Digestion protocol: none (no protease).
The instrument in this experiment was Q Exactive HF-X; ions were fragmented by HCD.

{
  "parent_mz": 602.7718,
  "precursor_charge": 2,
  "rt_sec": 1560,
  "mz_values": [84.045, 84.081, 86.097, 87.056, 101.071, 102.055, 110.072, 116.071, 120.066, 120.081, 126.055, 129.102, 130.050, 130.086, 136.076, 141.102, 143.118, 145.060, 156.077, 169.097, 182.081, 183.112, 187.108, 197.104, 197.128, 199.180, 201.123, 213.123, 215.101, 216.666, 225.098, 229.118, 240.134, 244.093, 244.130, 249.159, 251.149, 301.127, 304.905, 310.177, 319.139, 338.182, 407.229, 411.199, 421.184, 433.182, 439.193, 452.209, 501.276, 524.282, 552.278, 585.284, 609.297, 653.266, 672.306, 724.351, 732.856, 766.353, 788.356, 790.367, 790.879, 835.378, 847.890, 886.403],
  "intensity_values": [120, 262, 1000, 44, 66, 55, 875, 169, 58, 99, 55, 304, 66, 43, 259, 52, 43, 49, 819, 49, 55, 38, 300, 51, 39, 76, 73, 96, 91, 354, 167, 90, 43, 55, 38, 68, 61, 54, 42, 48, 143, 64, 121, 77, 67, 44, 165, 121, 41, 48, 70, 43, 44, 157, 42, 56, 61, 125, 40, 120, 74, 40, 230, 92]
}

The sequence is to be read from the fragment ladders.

With a charge of 2+, the precursor at m/z 602.7718 amounts to 1203.529 Da as a neutral molecule.

Start at 19.018 (water plus a proton) and follow the y series from the C-terminus:
y1 156.077: +137.059 = H
y2 319.139: +163.062 = Y
y3 433.182: +114.043 = N
y5 653.266: +220.084 = a gap, perhaps G + Y
y6 766.353: +113.087 = L/I
Intact peptide (MH+) less the final y ion: 438.18 = a gap that this step does not resolve

The b ladder begins at 1.007 (a proton) and is read from the N-terminus:
b2 215.101: +214.094 = a gap, perhaps D + V
b4 439.193: +224.092 = a gap, perhaps H + S
b5 552.278: +113.085 = L/I
b6 609.297: +57.019 = G
b8 886.403: +277.106 = a gap, perhaps N + Y
Interval from the last b ion to the full peptide (MH+ less H2O): 300.12 = a gap, perhaps H + Y, or N + W

The complement of y 433.182 lies 163.06 from b 609.297: Y

So far the sequence reads [214.094][224.092]LGYNYH, with masses in place of the unread parts. Leu and Ile weigh the same, so both are written L.

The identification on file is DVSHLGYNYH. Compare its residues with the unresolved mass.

DV weighs 214.095, for the gap of 214.094.
SH weighs 224.091, for the gap of 224.092.
Whole peptide: calculated 1203.531 Da, measured 1203.529.

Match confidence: 0.99
Identified fragments: 86.10 L/I immonium, 110.07 H immonium, 156.08 y1, 187.11 a2, 136.08 Y immonium, 225.10 internal SH, 439.19 b4, 653.27 y5, 319.14 y2, 766.35 y6, 452.21 y7++, 886.40 b8, 215.10 b2, 411.20 a4, 552.28 b5, 421.18 b4-H2O, 338.18 internal SHL, 251.15 internal HL, 301.13 y2-H2O, 197.10 internal SH-CO, 524.28 a5, 609.30 b6, 87.06 N immonium, 433.18 y3